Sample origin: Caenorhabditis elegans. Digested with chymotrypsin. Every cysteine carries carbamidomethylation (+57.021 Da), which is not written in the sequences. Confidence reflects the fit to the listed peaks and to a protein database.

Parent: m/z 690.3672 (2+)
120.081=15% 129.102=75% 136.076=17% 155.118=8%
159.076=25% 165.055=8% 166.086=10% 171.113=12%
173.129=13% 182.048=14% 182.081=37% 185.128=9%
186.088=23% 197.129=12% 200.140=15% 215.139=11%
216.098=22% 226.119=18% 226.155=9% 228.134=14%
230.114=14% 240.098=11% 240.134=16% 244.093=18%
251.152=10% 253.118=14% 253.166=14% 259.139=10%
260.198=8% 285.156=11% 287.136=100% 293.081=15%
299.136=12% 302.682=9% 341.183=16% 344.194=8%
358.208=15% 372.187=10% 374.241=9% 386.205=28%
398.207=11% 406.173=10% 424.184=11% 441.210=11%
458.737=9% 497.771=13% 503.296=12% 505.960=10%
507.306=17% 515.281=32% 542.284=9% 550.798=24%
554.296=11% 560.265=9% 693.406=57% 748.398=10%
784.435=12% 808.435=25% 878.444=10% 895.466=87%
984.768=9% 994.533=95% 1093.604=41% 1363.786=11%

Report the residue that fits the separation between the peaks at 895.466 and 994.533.
Gap 99.067: valine (V), residue mass 99.068.

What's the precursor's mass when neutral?
1378.720 Da, i.e. (m/z − 1.00728) × 2.

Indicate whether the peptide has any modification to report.
No, there is none to report.

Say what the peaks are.
166.086 y1 +F, 507.306 y4 +GKR, 693.406 y6 +SV, 808.435 y7 +D, 895.466 y8 +S, 994.533 y9 +V, 497.771 y9(2+), 1093.604 y10 +V, 159.076 b2 +TG, 287.136 b3 +Q, 386.205 b4 +V, 878.444 y8-NH3, 554.296 b6-H2O, 259.139 a3, 358.208 a4, 186.088 internal-GQ, 200.140 internal-QV-CO, 228.134 internal-QV, 285.156 internal-GQV, 120.081 F immonium

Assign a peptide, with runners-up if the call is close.
TGQVVSDSVGKRF
P(correct): 99%

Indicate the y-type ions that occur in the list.
y1, y4, y6, y7, y8, y9 and y10.

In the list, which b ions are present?
b2, b3 and b4.

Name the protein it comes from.
Acetyl-CoA hydrolase (acer-1, Q18599), residues 352 to 364.